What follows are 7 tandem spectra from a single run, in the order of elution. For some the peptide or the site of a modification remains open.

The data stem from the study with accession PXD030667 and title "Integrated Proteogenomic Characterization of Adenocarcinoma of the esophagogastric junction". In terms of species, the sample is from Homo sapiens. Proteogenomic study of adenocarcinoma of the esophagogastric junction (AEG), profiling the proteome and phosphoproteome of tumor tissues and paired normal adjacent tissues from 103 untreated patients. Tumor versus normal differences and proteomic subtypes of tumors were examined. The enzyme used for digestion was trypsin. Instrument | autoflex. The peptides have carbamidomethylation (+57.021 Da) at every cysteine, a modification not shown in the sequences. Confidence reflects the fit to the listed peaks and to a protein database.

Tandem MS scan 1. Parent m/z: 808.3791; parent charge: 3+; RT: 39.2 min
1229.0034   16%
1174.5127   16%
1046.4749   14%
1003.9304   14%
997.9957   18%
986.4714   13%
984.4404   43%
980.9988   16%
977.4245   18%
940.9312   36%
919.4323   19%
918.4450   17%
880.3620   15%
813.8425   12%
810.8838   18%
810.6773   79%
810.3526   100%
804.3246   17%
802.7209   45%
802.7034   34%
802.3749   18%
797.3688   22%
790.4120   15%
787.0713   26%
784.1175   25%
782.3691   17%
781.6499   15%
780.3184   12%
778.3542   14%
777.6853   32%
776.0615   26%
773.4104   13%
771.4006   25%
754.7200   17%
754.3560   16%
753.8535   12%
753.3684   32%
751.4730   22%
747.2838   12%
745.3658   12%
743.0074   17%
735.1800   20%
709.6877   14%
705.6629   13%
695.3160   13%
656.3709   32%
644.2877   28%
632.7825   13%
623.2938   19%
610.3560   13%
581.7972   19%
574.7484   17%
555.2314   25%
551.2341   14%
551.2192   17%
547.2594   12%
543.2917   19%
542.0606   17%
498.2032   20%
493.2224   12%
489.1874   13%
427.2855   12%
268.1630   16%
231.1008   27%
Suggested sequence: RRGS[+79.9663]DIDNPTLTVM[+15.9949]DISPPSR
Assignment confidence: 0.55
Competing matches: RRGSDIDNPTLT[+79.9663]VM[+15.9949]DISPPSR 0.15; RRGSDIDNPT[+79.9663]LTVM[+15.9949]DISPPSR 0.15
Matched peaks for the first candidate:
1229.0034   16% (?)
1174.5127   16% (b(10)-18)
1046.4749   14% (?)
1003.9304   14% (?)
997.9957   18% (?)
986.4714   13% (?)
984.4404   43% (b(17)^2)
980.9988   16% (?)
977.4245   18% (?)
940.9312   36% (b(16)^2)
919.4323   19% (?)
918.4450   17% (y(8))
880.3620   15% (b(7))
813.8425   12% (?)
810.8838   18% (?)
810.6773   79% (?)
810.3526   100% (?)
804.3246   17% (?)
802.7209   45% (?)
802.7034   34% (p-17^3)
802.3749   18% (p-18^3)
797.3688   22% (?)
790.4120   15% (?)
787.0713   26% (?)
784.1175   25% (?)
782.3691   17% (?)
781.6499   15% (?)
780.3184   12% (?)
778.3542   14% (?)
777.6853   32% (?)
776.0615   26% (?)
773.4104   13% (?)
771.4006   25% (y(7))
754.7200   17% (?)
754.3560   16% (?)
753.8535   12% (?)
753.3684   32% (b(13)^2)
751.4730   22% (?)
747.2838   12% (?)
745.3658   12% (?)
743.0074   17% (?)
735.1800   20% (?)
709.6877   14% (?)
705.6629   13% (?)
695.3160   13% (b(12)-17^2)
656.3709   32% (y(6))
644.2877   28% (b(11)-18^2)
632.7825   13% (?)
623.2938   19% (?)
610.3560   13% (?)
581.7972   19% (?)
574.7484   17% (?)
555.2314   25% (?)
551.2341   14% (?)
551.2192   17% (?)
547.2594   12% (?)
543.2917   19% (y(5))
542.0606   17% (?)
498.2032   20% (?)
493.2224   12% (?)
489.1874   13% (b(8)-17^2)
427.2855   12% (?)
268.1630   16% (?)
231.1008   27% (?)

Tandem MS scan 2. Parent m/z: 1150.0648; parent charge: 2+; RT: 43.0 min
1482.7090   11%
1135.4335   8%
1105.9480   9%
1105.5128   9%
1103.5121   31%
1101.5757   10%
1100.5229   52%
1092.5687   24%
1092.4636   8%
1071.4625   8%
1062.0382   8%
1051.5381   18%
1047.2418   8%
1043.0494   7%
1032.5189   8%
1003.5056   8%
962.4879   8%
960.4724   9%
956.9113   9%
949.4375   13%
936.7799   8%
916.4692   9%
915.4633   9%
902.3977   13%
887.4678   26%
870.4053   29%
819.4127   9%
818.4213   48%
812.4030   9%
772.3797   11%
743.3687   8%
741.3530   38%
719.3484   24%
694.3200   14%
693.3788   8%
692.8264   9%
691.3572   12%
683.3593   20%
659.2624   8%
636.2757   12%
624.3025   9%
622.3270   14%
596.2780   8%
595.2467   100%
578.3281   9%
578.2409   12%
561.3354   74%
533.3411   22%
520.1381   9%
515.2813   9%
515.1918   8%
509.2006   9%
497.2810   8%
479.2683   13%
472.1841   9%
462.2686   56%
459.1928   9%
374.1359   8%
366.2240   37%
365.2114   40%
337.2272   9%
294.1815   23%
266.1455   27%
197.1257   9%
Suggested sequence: VPPAPVPCPPPSPGPSAVPSS[+79.9663]PK
Assignment confidence: 0.75
Competing matches: VPPAPVPCPPPSPGPSAVPS[+79.9663]SPK 0.25
Matched peaks for the first candidate:
1482.7090   11% (?)
1135.4335   8% (?)
1105.9480   9% (?)
1105.5128   9% (?)
1103.5121   31% (y(11))
1101.5757   10% (?)
1100.5229   52% (y(22)^2)
1092.5687   24% (y(12)-98)
1092.4636   8% (?)
1071.4625   8% (?)
1062.0382   8% (?)
1051.5381   18% (y(22)-98^2)
1047.2418   8% (?)
1043.0494   7% (?)
1032.5189   8% (?)
1003.5056   8% (?)
962.4879   8% (?)
960.4724   9% (?)
956.9113   9% (?)
949.4375   13% (y(9))
936.7799   8% (?)
916.4692   9% (b(9) isotope)
915.4633   9% (b(9))
902.3977   13% (?)
887.4678   26% (?)
870.4053   29% (?)
819.4127   9% (?)
818.4213   48% (b(8))
812.4030   9% (?)
772.3797   11% (y(16)-98^2)
743.3687   8% (?)
741.3530   38% (y(15)^2)
719.3484   24% (?)
694.3200   14% (y(6))
693.3788   8% (?)
692.8264   9% (y(14)^2)
691.3572   12% (?)
683.3593   20% (?)
659.2624   8% (?)
636.2757   12% (PCPPPS internal)
624.3025   9% (?)
622.3270   14% (?)
596.2780   8% (?)
595.2467   100% (y(5))
578.3281   9% (?)
578.2409   12% (?)
561.3354   74% (b(6))
533.3411   22% (a(6))
520.1381   9% (?)
515.2813   9% (?)
515.1918   8% (?)
509.2006   9% (?)
497.2810   8% (?)
479.2683   13% (?)
472.1841   9% (?)
462.2686   56% (b(5))
459.1928   9% (?)
374.1359   8% (?)
366.2240   37% (?)
365.2114   40% (b(4))
337.2272   9% (?)
294.1815   23% (b(3))
266.1455   27% (?)
197.1257   9% (b(2))

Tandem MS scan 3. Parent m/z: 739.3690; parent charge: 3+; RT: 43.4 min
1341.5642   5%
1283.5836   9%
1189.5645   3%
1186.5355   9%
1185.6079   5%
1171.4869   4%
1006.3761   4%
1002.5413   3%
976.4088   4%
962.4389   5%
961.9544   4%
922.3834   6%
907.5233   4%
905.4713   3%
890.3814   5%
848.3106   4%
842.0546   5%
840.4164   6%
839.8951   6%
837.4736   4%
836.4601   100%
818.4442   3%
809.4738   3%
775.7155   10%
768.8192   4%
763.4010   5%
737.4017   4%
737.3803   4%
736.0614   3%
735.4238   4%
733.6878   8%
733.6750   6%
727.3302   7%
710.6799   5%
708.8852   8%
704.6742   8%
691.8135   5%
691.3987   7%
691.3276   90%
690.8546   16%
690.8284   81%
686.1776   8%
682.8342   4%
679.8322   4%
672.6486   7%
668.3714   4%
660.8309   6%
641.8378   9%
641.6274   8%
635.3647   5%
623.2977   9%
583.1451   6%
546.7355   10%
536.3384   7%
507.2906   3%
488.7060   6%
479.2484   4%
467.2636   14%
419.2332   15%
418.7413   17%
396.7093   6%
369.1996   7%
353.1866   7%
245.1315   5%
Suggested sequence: TQKPNPAVPPPLSSS[+79.9663]PLYSR
Assignment confidence: 0.65
Competing matches: TQKPNPAVPPPLSS[+79.9663]SPLYSR 0.10; TQKPNPAVPPPLSSSPLYS[+79.9663]R 0.05
Matched peaks for the first candidate:
1341.5642   5% (?)
1283.5836   9% (y(11))
1189.5645   3% (?)
1186.5355   9% (y(10))
1185.6079   5% (y(11)-98)
1171.4869   4% (?)
1006.3761   4% (?)
1002.5413   3% (?)
976.4088   4% (y(8))
962.4389   5% (?)
961.9544   4% (?)
922.3834   6% (?)
907.5233   4% (?)
905.4713   3% (?)
890.3814   5% (?)
848.3106   4% (?)
842.0546   5% (?)
840.4164   6% (?)
839.8951   6% (?)
837.4736   4% (?)
836.4601   100% (b(8))
818.4442   3% (b(8)-18)
809.4738   3% (?)
775.7155   10% (?)
768.8192   4% (?)
763.4010   5% (?)
737.4017   4% (b(7))
737.3803   4% (?)
736.0614   3% (?)
735.4238   4% (?)
733.6878   8% (p-17^3)
733.6750   6% (?)
727.3302   7% (?)
710.6799   5% (?)
708.8852   8% (?)
704.6742   8% (?)
691.8135   5% (?)
691.3987   7% (?)
691.3276   90% (y(12)^2 isotope)
690.8546   16% (?)
690.8284   81% (y(12)^2)
686.1776   8% (?)
682.8342   4% (?)
679.8322   4% (?)
672.6486   7% (?)
668.3714   4% (?)
660.8309   6% (?)
641.8378   9% (y(12)-98^2)
641.6274   8% (?)
635.3647   5% (?)
623.2977   9% (?)
583.1451   6% (?)
546.7355   10% (?)
536.3384   7% (?)
507.2906   3% (?)
488.7060   6% (y(8)^2)
479.2484   4% (?)
467.2636   14% (b(9)^2)
419.2332   15% (?)
418.7413   17% (b(8)^2)
396.7093   6% (?)
369.1996   7% (b(7)^2)
353.1866   7% (?)
245.1315   5% (?)

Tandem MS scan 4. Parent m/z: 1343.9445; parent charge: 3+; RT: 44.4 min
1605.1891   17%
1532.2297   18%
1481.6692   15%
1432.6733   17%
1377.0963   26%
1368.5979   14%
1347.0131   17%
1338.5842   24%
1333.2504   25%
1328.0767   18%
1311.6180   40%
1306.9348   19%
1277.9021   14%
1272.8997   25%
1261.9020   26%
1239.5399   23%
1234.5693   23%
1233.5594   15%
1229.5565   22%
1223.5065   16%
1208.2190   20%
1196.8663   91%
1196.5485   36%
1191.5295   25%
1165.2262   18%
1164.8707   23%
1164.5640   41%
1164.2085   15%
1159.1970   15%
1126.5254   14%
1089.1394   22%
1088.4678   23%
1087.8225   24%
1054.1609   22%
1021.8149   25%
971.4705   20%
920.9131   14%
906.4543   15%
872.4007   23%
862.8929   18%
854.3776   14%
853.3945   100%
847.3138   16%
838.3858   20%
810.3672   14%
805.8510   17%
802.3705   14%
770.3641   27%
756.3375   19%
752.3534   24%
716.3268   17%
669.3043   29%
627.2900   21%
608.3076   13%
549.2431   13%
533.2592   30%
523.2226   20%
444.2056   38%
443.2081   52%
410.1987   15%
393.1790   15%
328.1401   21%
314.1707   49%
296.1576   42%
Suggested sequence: [+42.0106]-ATVEPETTPTPNPPTTEEEKTES[+79.9663]NQEVANPEHYIK
Assignment confidence: 0.20
Competing matches: [+42.0106]-ATVEPETTPTPNPPTTEEEKTESNQEVANPEHY[+79.9663]IK 0.15; [+42.0106]-ATVEPETTPTPNPPTTEEEKT[+79.9663]ESNQEVANPEHYIK 0.05; [+42.0106]-ATVEPETTPT[+79.9663]PNPPTTEEEKTESNQEVANPEHYIK 0.05
Matched peaks for the first candidate:
1605.1891   17% (?)
1532.2297   18% (?)
1481.6692   15% (?)
1432.6733   17% (?)
1377.0963   26% (?)
1368.5979   14% (?)
1347.0131   17% (?)
1338.5842   24% (?)
1333.2504   25% (?)
1328.0767   18% (?)
1311.6180   40% (?)
1306.9348   19% (?)
1277.9021   14% (?)
1272.8997   25% (?)
1261.9020   26% (?)
1239.5399   23% (?)
1234.5693   23% (?)
1233.5594   15% (?)
1229.5565   22% (y(21)-98^2)
1223.5065   16% (?)
1208.2190   20% (?)
1196.8663   91% (?)
1196.5485   36% (?)
1191.5295   25% (?)
1165.2262   18% (?)
1164.8707   23% (?)
1164.5640   41% (?)
1164.2085   15% (?)
1159.1970   15% (?)
1126.5254   14% (?)
1089.1394   22% (?)
1088.4678   23% (?)
1087.8225   24% (?)
1054.1609   22% (?)
1021.8149   25% (?)
971.4705   20% (?)
920.9131   14% (?)
906.4543   15% (?)
872.4007   23% (?)
862.8929   18% (?)
854.3776   14% (?)
853.3945   100% (b(8)-18)
847.3138   16% (?)
838.3858   20% (?)
810.3672   14% (?)
805.8510   17% (?)
802.3705   14% (?)
770.3641   27% (b(7))
756.3375   19% (?)
752.3534   24% (b(7)-18)
716.3268   17% (?)
669.3043   29% (b(6))
627.2900   21% (?)
608.3076   13% (PNPPTT internal)
549.2431   13% (?)
533.2592   30% (?)
523.2226   20% (?)
444.2056   38% (?)
443.2081   52% (b(4))
410.1987   15% (?)
393.1790   15% (?)
328.1401   21% (?)
314.1707   49% (b(3))
296.1576   42% (b(3)-18)

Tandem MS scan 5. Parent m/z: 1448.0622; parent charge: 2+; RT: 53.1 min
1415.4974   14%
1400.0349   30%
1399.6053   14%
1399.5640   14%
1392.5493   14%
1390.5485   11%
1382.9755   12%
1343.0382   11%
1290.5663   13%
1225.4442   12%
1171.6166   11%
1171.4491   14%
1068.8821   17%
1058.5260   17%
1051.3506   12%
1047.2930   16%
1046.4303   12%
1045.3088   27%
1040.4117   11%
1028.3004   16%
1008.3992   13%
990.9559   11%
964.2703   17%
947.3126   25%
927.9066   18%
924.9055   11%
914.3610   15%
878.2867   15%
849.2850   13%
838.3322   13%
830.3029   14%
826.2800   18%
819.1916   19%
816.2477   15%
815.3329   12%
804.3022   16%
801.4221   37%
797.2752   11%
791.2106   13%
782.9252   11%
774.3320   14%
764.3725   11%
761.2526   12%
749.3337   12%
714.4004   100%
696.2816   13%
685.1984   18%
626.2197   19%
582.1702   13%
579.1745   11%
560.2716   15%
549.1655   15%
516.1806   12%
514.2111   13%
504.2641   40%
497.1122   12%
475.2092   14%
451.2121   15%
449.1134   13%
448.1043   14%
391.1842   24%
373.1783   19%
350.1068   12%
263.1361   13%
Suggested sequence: GFNGCDS[+79.9663]PEPDGEDS[+79.9663]LEQSPLLEDK
Assignment confidence: 0.90
Competing matches: none
Matched peaks:
1415.4974   14% (?)
1400.0349   30% (?)
1399.6053   14% (?)
1399.5640   14% (?)
1392.5493   14% (?)
1390.5485   11% (?)
1382.9755   12% (?)
1343.0382   11% (?)
1290.5663   13% (?)
1225.4442   12% (?)
1171.6166   11% (y(10))
1171.4491   14% (y(20)-18^2)
1068.8821   17% (?)
1058.5260   17% (y(9))
1051.3506   12% (?)
1047.2930   16% (?)
1046.4303   12% (?)
1045.3088   27% (?)
1040.4117   11% (?)
1028.3004   16% (?)
1008.3992   13% (?)
990.9559   11% (?)
964.2703   17% (?)
947.3126   25% (?)
927.9066   18% (?)
924.9055   11% (?)
914.3610   15% (?)
878.2867   15% (?)
849.2850   13% (?)
838.3322   13% (?)
830.3029   14% (?)
826.2800   18% (?)
819.1916   19% (?)
816.2477   15% (?)
815.3329   12% (?)
804.3022   16% (?)
801.4221   37% (y(7))
797.2752   11% (?)
791.2106   13% (?)
782.9252   11% (?)
774.3320   14% (?)
764.3725   11% (?)
761.2526   12% (?)
749.3337   12% (?)
714.4004   100% (y(6))
696.2816   13% (?)
685.1984   18% (?)
626.2197   19% (?)
582.1702   13% (?)
579.1745   11% (?)
560.2716   15% (?)
549.1655   15% (?)
516.1806   12% (?)
514.2111   13% (?)
504.2641   40% (y(4))
497.1122   12% (?)
475.2092   14% (?)
451.2121   15% (?)
449.1134   13% (?)
448.1043   14% (?)
391.1842   24% (y(3))
373.1783   19% (y(3)-18)
350.1068   12% (?)
263.1361   13% (?)

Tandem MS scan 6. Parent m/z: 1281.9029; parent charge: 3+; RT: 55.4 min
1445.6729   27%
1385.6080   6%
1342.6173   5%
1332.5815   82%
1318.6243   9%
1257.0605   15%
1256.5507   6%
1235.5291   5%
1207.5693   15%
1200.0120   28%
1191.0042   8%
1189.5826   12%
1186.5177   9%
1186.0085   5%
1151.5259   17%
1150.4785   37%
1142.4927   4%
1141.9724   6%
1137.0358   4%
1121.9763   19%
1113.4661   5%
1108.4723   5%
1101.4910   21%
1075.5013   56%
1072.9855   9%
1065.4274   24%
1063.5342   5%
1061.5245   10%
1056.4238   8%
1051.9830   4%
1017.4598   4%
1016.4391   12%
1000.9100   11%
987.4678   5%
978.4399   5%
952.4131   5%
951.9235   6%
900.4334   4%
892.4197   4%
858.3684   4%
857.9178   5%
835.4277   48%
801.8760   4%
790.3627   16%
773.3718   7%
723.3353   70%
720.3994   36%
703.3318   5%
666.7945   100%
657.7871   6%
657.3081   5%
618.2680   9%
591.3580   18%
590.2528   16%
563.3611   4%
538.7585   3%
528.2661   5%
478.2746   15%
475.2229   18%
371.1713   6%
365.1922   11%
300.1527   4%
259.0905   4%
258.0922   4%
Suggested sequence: HQVLLEDPEQEGS[+79.9663]AEEEELGVLPCPSTSLDGENR
Assignment confidence: 0.99
Competing matches: none
Matched peaks:
1445.6729   27% (y(13))
1385.6080   6% (?)
1342.6173   5% (?)
1332.5815   82% (y(12))
1318.6243   9% (b(11))
1257.0605   15% (b(22)^2 isotope)
1256.5507   6% (b(22)^2)
1235.5291   5% (y(11))
1207.5693   15% (b(22)-98^2)
1200.0120   28% (b(21)^2)
1191.0042   8% (b(21)-18^2)
1189.5826   12% (b(10))
1186.5177   9% (?)
1186.0085   5% (?)
1151.5259   17% (y(21)^2)
1150.4785   37% (b(20)^2)
1142.4927   4% (?)
1141.9724   6% (b(20)-17^2)
1137.0358   4% (?)
1121.9763   19% (b(19)^2)
1113.4661   5% (b(19)-17^2)
1108.4723   5% (?)
1101.4910   21% (b(20)-98^2)
1075.5013   56% (y(10))
1072.9855   9% (b(19)-98^2)
1065.4274   24% (b(18)^2)
1063.5342   5% (?)
1061.5245   10% (b(9))
1056.4238   8% (b(18)-18^2)
1051.9830   4% (?)
1017.4598   4% (?)
1016.4391   12% (b(18)-98^2)
1000.9100   11% (b(17)^2)
987.4678   5% (?)
978.4399   5% (y(9))
952.4131   5% (?)
951.9235   6% (b(17)-98^2)
900.4334   4% (?)
892.4197   4% (?)
858.3684   4% (?)
857.9178   5% (y(16)^2)
835.4277   48% (b(7))
801.8760   4% (?)
790.3627   16% (y(7))
773.3718   7% (?)
723.3353   70% (y(13)^2)
720.3994   36% (b(6))
703.3318   5% (y(6))
666.7945   100% (y(12)^2)
657.7871   6% (y(12)-18^2)
657.3081   5% (?)
618.2680   9% (y(11)^2)
591.3580   18% (b(5))
590.2528   16% (y(5))
563.3611   4% (a(5))
538.7585   3% (?)
528.2661   5% (?)
478.2746   15% (b(4))
475.2229   18% (y(4))
371.1713   6% (LPC internal)
365.1922   11% (b(3))
300.1527   4% (ELG internal)
259.0905   4% (EE internal)
258.0922   4% (PC internal)

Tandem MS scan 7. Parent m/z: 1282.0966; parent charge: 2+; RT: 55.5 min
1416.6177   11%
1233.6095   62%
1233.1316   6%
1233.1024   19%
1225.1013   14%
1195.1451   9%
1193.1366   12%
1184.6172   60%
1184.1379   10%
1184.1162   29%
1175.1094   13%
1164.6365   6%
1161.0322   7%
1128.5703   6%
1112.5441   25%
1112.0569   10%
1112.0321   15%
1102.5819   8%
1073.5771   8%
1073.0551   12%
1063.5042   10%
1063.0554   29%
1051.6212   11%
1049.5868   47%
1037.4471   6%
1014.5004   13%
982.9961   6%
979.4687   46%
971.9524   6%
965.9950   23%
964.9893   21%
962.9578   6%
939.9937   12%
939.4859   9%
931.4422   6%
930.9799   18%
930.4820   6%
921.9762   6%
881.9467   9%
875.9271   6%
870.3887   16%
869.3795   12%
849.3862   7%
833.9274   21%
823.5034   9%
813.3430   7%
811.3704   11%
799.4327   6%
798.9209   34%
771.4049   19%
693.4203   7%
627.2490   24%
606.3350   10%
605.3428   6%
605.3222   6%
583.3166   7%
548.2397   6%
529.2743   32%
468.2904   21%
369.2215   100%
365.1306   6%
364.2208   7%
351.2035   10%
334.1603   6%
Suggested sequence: LEPVS[+79.9663]PPS[+79.9663]PPHTDPELELVPPR
Assignment confidence: 0.90
Competing matches: none
Matched peaks:
1416.6177   11% (b(13)-98)
1233.6095   62% (?)
1233.1316   6% (?)
1233.1024   19% (p-98^2)
1225.1013   14% (?)
1195.1451   9% (?)
1193.1366   12% (?)
1184.6172   60% (?)
1184.1379   10% (?)
1184.1162   29% (?)
1175.1094   13% (?)
1164.6365   6% (y(10))
1161.0322   7% (y(20)^2)
1128.5703   6% (?)
1112.5441   25% (?)
1112.0569   10% (y(20)-98^2)
1112.0321   15% (?)
1102.5819   8% (?)
1073.5771   8% (?)
1073.0551   12% (?)
1063.5042   10% (?)
1063.0554   29% (?)
1051.6212   11% (?)
1049.5868   47% (y(9))
1037.4471   6% (?)
1014.5004   13% (?)
982.9961   6% (?)
979.4687   46% (y(17)^2)
971.9524   6% (?)
965.9950   23% (?)
964.9893   21% (?)
962.9578   6% (?)
939.9937   12% (?)
939.4859   9% (?)
931.4422   6% (?)
930.9799   18% (?)
930.4820   6% (y(17)-98^2)
921.9762   6% (?)
881.9467   9% (y(16)-98^2)
875.9271   6% (?)
870.3887   16% (?)
869.3795   12% (b(8)-98)
849.3862   7% (?)
833.9274   21% (?)
823.5034   9% (y(7))
813.3430   7% (?)
811.3704   11% (?)
799.4327   6% (?)
798.9209   34% (y(14)^2)
771.4049   19% (?)
693.4203   7% (?)
627.2490   24% (?)
606.3350   10% (?)
605.3428   6% (?)
605.3222   6% (b(6)-98)
583.3166   7% (?)
548.2397   6% (?)
529.2743   32% (?)
468.2904   21% (y(4))
369.2215   100% (y(3))
365.1306   6% (?)
364.2208   7% (?)
351.2035   10% (?)
334.1603   6% (?)